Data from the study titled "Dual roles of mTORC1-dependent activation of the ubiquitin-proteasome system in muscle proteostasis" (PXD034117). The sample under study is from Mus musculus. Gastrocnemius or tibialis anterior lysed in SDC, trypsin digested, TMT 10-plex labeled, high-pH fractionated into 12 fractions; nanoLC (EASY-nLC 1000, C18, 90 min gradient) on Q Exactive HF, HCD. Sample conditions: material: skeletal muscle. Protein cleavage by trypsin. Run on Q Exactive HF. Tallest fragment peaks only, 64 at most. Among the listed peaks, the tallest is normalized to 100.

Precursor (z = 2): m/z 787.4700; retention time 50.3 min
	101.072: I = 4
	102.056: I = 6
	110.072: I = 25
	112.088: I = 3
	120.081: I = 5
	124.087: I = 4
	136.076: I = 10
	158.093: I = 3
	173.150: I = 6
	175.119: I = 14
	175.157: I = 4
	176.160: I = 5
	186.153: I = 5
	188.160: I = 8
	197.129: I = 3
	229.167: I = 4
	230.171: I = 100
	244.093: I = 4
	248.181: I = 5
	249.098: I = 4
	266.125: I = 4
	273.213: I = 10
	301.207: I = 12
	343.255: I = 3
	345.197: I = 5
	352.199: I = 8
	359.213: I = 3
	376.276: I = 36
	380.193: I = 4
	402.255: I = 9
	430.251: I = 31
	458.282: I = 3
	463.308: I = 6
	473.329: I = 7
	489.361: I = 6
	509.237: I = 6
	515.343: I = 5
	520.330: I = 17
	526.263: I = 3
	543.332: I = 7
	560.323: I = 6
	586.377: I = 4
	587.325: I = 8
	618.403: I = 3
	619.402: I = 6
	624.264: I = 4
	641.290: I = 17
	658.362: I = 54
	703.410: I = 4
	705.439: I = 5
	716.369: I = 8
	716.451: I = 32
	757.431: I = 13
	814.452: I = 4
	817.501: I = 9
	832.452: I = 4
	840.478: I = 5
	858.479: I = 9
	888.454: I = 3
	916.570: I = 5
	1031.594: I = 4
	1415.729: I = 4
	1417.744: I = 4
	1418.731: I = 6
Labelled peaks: 197.129 internal PV, 230.171 intact tag, 273.213 a1, 301.207 b1, 376.276 y1, 402.255 a2, 430.251 b2, 463.308 y2, 515.343 a3, 520.330 y3, 543.332 b3, 619.402 y4, 658.362 b4, 716.451 y5, 757.431 b5, 817.501 y6, 858.479 b6, 916.570 y7, 1031.594 y8
Best hit: [TMT6plex]-AQ[Deamidated]IDVTPVGSK[TMT6plex] - 99%
Formula: C64[13C]8H122N14[15N]2O22
Share of listed intensity explained: 59%
Cleavages seen: 10 of 10
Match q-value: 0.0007
Taxon: Mus musculus
Observed mass: 1572.925 Da